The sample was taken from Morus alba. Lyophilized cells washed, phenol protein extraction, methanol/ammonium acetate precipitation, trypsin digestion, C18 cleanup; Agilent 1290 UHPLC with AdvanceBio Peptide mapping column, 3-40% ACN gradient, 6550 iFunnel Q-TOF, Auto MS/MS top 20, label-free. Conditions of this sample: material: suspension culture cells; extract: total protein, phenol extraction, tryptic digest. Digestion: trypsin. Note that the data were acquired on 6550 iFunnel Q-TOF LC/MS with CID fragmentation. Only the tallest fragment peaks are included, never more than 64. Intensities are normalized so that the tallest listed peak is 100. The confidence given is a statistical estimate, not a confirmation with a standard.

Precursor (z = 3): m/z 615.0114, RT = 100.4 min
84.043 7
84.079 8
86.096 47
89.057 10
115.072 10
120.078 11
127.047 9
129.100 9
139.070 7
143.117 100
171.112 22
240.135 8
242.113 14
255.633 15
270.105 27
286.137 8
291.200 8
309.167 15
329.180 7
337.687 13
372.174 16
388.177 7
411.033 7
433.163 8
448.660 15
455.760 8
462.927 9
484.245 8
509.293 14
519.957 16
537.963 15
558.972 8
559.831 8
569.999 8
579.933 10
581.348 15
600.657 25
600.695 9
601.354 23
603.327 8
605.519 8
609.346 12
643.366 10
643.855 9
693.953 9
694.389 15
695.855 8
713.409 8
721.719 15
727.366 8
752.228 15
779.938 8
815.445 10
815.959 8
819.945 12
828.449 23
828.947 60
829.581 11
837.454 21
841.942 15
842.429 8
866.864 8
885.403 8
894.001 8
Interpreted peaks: none
Matches: unassigned
Neutral mass: 1842.012 Da